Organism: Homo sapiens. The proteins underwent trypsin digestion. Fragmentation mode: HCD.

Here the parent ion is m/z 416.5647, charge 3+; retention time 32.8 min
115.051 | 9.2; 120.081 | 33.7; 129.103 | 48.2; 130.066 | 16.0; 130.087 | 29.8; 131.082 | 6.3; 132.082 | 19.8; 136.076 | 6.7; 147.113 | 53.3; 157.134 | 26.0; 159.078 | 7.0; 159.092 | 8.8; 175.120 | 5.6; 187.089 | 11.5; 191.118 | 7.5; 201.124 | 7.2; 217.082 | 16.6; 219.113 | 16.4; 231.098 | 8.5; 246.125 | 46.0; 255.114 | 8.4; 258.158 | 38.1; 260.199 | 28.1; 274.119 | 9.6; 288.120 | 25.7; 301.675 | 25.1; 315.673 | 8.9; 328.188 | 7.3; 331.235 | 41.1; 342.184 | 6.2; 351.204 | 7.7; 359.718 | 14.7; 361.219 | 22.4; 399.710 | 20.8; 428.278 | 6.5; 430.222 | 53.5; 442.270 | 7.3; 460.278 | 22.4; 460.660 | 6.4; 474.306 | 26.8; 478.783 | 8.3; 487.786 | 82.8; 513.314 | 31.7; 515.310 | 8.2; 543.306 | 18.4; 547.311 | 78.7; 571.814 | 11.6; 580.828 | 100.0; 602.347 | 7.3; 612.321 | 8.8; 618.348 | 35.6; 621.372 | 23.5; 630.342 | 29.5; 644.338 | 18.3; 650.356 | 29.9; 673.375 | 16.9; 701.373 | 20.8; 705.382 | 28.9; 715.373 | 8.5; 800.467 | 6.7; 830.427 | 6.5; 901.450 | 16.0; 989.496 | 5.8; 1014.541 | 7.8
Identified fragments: 147.113 (y1); 260.199 (y2); 331.235 (y3); 460.278 (y4); 547.311 (y5); 618.348 (y6); 705.382 (y7); 487.786 (y9++); 580.828 (y10++); 274.119 (b2); 430.222 (b3); 543.306 (b4); 630.342 (b5); 315.673 (b5++); 701.373 (b6); 129.103 (y1-H2O); 130.087 (y1-NH3); 442.270 (y4-H2O); 478.783 (y9-H2O++); 342.184 (b6-H2O++); 246.125 (a2); 515.310 (a4); 602.347 (a5); 131.082 (int. SA-CO); 159.078 (int. SA); 201.124 (int. IS); 217.082 (int. SE); 288.120 (int. ASE); 159.092 (immonium W)
Candidate peptides:
  SWRISASEALK: almost certain
PTMs: none; Elemental formula: C55H90N16O17; Theoretical neutral mass: 1246.6670 Da; Error: +4.2 ppm; Share of listed intensity explained: 61%; Backbone bonds with an ion: 10 of 10; From protein: Myosin light chain kinase family member 4 (MYLK4, Q86YV6); Residues: 347-357